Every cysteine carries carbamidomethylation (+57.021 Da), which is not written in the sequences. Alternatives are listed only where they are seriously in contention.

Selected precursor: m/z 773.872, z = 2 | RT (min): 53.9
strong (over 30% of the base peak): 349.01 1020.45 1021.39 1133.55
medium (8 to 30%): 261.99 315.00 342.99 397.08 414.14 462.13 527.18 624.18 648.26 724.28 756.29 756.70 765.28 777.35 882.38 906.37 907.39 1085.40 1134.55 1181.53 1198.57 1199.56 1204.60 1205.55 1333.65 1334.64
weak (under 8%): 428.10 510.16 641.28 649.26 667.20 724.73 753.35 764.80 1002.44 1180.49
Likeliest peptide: VNEAINEEWISDK
Assignment confidence: near certain, 99%
Other candidates: n/a
Mods: none
Explained intensity: 92%
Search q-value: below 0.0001
Observed mass: 1545.729 Da
Residues whose order the peaks leave open: D12-K13
Assigned peaks: 1020.45 (y8), 1133.55 (y9), 1021.39 (y8 13C), 349.01 (y3), 1204.60 (y10), 1134.55 (y9 13C), 1333.65 (y11), 1205.55 (y10 13C), 906.37 (y7), 1198.57 (b10), 648.26 (y5), 462.13 (y4), 1334.64 (y11 13C), 397.08 (b4-NH3), 527.18 (b5), 1199.56 (b10 13C), 315.00 (a3), 414.14 (b4), 342.99 (b3), 907.39 (y7 13C), 261.99 (y2), 1181.53 (b10-NH3), 882.38 (b8-NH3), 1085.40 (b9), 777.35 (y6), 724.28 (y12²⁺), 624.18 (b6-NH3), 649.26 (y5 13C), 753.35 (b7-NH3), 510.16 (b5-NH3), 641.28 (b6), 1002.44 (y8-H2O), 764.80 (prec-H2O²⁺), 667.20 (y11²⁺), 1180.49 (b10-H2O)

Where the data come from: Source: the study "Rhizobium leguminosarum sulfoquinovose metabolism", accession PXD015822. Taxon: Rhizobium cf. leguminosarum. Conditions of this sample: material: whole cell lysate; treatment: sulfoquinovose. Digestion enzyme: trypsin. These are CID spectra acquired on LTQ Orbitrap Elite. Low-resolution MS/MS; allow 0.5 m/z on fragment masses.